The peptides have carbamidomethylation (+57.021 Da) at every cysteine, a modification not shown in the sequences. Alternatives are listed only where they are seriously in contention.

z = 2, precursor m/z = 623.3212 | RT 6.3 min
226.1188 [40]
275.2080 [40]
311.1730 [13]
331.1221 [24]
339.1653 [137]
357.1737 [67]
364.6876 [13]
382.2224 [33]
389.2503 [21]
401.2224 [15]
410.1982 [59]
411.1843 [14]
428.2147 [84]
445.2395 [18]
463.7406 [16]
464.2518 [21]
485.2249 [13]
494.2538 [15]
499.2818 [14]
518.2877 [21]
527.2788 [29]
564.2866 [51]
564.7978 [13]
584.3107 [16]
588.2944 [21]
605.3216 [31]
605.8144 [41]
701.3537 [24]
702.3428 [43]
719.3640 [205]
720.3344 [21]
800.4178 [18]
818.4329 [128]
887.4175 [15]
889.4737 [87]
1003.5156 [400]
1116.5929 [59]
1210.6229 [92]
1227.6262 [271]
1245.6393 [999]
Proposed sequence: EINAVNSENKK
Confidence: high
Other contenders: nothing close
PTMs: none
Molecular formula: C51H88N16O20
Theoretical neutral mass: 1244.6361 Da
Explained intensity: 78%
Protein's organism: Saccharomyces cerevisiae
Order taken from the database: none
Fragment annotation: 275.2080 is y2+, 389.2503 is y3+, 518.2877 is y4+, 605.3216 is y5+, 719.3640 is y6+, 818.4329 is y7+, 889.4737 is y8+, 445.2395 is y8++, 1003.5156 is y9+, 1116.5929 is y10+, 357.1737 is b3+, 428.2147 is b4+, 527.2788 is b5+, 588.2944 is y5-NH3+, 701.3537 is y6-H2O+, 702.3428 is y6-NH3+, 800.4178 is y7-H2O+, 339.1653 is b3-H2O+, 410.1982 is b4-H2O+, 411.1843 is b4-NH3+, 499.2818 is a5+, 1245.6393 is precursor+, 331.1221 is internal-NSE

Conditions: In terms of species, the sample is from Saccharomyces cerevisiae. The sample: strain: BY4741; material: isolated vacuoles; genotype: vps35 deletion; time: stationary phase. Protein cleavage by trypsin. Spectra were acquired on timsTOF Pro.